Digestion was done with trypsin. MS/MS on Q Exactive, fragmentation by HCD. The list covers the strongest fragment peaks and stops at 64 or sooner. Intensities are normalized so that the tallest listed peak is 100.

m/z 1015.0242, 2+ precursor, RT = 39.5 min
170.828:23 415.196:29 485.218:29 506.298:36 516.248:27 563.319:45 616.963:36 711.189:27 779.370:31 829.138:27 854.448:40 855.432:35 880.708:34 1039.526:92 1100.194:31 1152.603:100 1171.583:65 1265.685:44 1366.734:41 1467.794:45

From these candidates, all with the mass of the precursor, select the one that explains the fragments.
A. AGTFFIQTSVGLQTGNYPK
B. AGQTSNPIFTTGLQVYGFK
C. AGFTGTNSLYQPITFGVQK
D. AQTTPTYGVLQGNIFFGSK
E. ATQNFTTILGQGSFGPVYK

Answer E: ATQNFTTILGQGSFGPVYK. Ion types: b and y; matched: 0 for A, 0 for B, 0 for C, 0 for D and 9 for E.

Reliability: 99%
Fragment annotation: 1152.603 = y11; 1039.526 = y10; 563.319 = y5; 1467.794 = y14; 1265.685 = y12; 1366.734 = y13; 854.448 = y8; 506.298 = y4; 415.196 = b4